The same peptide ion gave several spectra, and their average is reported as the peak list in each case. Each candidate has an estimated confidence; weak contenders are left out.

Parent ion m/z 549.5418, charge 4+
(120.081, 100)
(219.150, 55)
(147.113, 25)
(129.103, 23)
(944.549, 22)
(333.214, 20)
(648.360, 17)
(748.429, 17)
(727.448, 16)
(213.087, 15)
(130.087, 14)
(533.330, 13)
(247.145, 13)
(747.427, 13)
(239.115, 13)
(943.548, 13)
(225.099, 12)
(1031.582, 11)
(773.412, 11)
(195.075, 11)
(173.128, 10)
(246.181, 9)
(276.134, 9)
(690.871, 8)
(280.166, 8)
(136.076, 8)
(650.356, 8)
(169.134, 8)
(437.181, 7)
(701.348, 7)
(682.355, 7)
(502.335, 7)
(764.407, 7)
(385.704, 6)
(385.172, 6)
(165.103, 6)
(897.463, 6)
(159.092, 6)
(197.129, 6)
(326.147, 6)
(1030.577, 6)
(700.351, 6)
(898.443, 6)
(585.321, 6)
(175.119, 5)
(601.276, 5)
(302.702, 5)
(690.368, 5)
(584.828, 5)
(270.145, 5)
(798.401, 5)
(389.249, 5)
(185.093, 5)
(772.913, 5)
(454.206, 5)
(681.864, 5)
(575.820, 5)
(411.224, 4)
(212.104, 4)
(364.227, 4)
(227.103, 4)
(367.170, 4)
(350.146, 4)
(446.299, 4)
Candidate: E[Glu->pyro-Glu]GVERVFQTHSPVVDSISVK (90%)
Mods: cyclisation to pyroglutamate on E1 | Elemental formula: C97H155N27O31 | Monoisotopic mass: 2194.1382 Da | Share of listed intensity explained: 42% | Source protein: Large ribosomal subunit protein bL19 (rplS, P0A7K6)
Marked peaks: [(120.081, "immonium F"), (147.113, "y1"), (129.103, "y1-H2O"), (333.214, "y3"), (648.360, "y6"), (130.087, "y1-NH3"), (533.330, "y5"), (747.427, "y7"), (943.548, "y9"), (246.181, "y2"), (690.871, "y13-NH3 2+ M+1"), (326.147, "internal THS"), (1030.577, "y10"), (690.368, "y13-NH3 2+"), (454.206, "internal QTHS"), (411.224, "internal PVVD"), (367.170, "internal QTH"), (446.299, "y4")]

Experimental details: The biological source of the sample is Escherichia coli. Acquired with HCD fragmentation.